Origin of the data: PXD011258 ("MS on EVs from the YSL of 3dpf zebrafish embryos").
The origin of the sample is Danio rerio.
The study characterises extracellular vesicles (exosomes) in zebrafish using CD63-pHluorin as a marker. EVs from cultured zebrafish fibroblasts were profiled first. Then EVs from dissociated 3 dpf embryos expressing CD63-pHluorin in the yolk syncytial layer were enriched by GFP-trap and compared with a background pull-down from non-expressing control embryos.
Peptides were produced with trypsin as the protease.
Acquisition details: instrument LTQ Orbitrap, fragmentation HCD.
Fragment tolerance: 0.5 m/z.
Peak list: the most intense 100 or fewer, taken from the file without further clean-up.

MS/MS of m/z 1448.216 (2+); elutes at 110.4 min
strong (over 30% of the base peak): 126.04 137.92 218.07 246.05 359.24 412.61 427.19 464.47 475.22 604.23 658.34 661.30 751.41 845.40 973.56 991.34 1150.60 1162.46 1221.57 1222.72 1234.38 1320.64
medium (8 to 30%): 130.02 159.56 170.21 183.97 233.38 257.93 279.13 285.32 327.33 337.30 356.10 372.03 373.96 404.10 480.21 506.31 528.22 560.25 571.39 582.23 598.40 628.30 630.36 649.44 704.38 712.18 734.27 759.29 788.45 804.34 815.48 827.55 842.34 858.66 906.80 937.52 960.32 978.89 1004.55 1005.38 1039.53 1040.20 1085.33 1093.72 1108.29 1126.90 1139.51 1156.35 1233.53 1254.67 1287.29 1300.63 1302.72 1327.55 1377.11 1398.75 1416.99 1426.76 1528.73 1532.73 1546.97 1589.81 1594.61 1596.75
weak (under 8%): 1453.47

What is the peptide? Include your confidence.
NMITGTSQADC[Carbamidomethyl]AVLIVAGGVGEFEAGISK [99%]

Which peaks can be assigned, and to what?
* 130.02 = y1-NH3
* 218.07 = a2
* 246.05 = b2
* 359.24 = b3
* 404.10 = y4
* 475.22 = y5
* 604.23 = y6
* 661.30 = y14++
* 734.27 = y7-NH3
* 751.41 = y7
* 815.48 = b8-H2O
* 937.52 = y9
* 991.34 = a10
* 1093.72 = y11
* 1139.51 = y23++
* 1150.60 = y12
* 1162.46 = b11-NH3
* 1221.57 = y13
* 1222.72 = y13 M+1
* 1233.53 = b12-NH3
* 1302.72 = y14-H2O
* 1320.64 = y14
* 1528.73 = y16-H2O
* 1546.97 = y16

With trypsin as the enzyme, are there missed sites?
Missed sites: 0.

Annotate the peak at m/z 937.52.
m/z 937.52 is labelled y9, which refers to the last 9 residues (GEFEAGISK), charge 1+.